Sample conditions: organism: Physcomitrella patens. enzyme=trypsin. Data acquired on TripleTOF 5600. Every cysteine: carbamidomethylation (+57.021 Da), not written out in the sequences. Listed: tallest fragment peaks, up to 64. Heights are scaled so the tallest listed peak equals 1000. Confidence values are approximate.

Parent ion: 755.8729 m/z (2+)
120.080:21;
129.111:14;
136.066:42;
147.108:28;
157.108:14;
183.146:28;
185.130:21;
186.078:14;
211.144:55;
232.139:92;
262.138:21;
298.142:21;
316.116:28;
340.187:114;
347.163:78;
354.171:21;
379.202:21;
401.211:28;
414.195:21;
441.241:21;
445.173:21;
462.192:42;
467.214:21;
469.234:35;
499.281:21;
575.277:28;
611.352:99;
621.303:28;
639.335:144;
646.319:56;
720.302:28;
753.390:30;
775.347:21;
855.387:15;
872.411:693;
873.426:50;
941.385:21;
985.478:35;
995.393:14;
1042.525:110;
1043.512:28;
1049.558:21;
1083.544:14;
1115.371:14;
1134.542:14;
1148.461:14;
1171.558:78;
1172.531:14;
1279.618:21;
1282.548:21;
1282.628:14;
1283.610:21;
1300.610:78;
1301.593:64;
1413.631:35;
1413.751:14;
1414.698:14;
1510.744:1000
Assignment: PLEEGLPEAIDDGR [99%]
Precursor error: +0.1 ppm
Explained intensity: 77%
Bonds covered: 11 of 13
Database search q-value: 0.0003
Observed mass: 1509.731 Da
Ion assignments: 232.139 = y2+; 347.163 = y3+; 462.192 = y4+; 575.277 = y5+; 646.319 = y6+; 775.347 = y7+; 872.411 = y8+; 985.478 = y9+; 1042.525 = y10+; 1171.558 = y11+; 1300.610 = y12+; 211.144 = b2+; 340.187 = b3+; 469.234 = b4+; 639.335 = b6+; 1049.558 = b10+; 1279.618 = b12+; 157.108 = y1-H2O+; 445.173 = y4-NH3+; 855.387 = y8-NH3+; 183.146 = a2+; 1510.744 = prec+; 185.130 = internal AI; 298.142 = internal PEA; 316.116 = internal EEG